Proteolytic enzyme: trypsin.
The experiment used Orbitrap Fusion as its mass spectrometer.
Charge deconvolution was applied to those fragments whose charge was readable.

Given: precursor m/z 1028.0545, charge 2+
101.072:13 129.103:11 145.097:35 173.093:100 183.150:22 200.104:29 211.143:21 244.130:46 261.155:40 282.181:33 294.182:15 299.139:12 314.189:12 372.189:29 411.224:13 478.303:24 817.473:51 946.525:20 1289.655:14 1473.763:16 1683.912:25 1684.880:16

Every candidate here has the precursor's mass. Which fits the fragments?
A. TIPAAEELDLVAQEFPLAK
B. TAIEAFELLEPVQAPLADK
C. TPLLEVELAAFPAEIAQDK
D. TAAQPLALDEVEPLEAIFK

TAAQPLALDEVEPLEAIFK, candidate D. The counts of b and y ions that match are 0 for A, 1 for B, 0 for C and 9 for D.

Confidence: very high, 99%
Marked peaks: 294.182 y2; 478.303 y4; 817.473 y7; 946.525 y8; 1289.655 y11; 1683.912 y15; 173.093 b2; 244.130 b3; 372.189 b4; 129.103 y1-H2O; 145.097 a2; 183.150 PL-CO internal; 200.104 AQ internal; 211.143 PL internal; 282.181 PLA internal; 411.224 PLEA internal; 101.072 Imm-Q